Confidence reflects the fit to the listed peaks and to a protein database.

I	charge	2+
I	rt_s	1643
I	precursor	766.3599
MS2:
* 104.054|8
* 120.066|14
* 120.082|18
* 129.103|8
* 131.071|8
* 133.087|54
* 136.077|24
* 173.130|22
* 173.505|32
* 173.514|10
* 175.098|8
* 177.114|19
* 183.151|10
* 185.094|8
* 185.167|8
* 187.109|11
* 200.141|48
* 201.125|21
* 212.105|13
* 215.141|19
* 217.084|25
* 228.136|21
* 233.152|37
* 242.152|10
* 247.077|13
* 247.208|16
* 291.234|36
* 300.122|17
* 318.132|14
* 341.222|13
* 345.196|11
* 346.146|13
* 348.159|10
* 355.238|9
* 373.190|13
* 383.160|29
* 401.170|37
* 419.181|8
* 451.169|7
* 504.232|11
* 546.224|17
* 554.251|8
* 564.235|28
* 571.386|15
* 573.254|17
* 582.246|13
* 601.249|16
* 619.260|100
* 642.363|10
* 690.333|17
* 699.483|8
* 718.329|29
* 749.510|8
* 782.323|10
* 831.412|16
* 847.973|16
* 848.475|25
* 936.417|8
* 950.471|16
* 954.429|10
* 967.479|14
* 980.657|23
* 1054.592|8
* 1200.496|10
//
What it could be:
- TDTTYPAGFMDVIT (high)
Chemical formula: C68H102N14O24S; Theoretical neutral mass: 1530.6912 Da; Precursor error: +9.2 ppm; Share of listed intensity explained: 40%; From protein: Small ribosomal subunit protein eS4B (RPS4B, P0CX36); Residues: 78-91; Taxon: Saccharomyces cerevisiae; Observed mass: 1530.705 Da; Specificity: one end was not made by the enzyme
Peak annotations:
Imm-M: 104.054
y1: 120.066
Imm-F: 120.082
Imm-Y: 136.077
y2-H2O: 215.141
b2: 217.084
y2: 233.152
b3-H2O: 300.122
b3: 318.132
internal MDV: 346.146
internal PAGF: 373.190
b4-H2O: 401.170
b4: 419.181
internal GFMD: 451.169
internal PAGFM: 504.232
a5: 554.251
b5-H2O: 564.235
b5: 582.246
internal PAGFMD: 619.260
b9-H2O: 936.417
y9: 950.471
b9: 954.429
b11: 1200.496

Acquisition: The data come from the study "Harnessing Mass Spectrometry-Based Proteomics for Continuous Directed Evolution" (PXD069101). Organism of origin: Saccharomyces cerevisiae. Sample details: method: nano C18 LC, Orbitrap Fusion DDA, label-free. Proteins were digested with trypsin. Note that fragmentation was by HCD.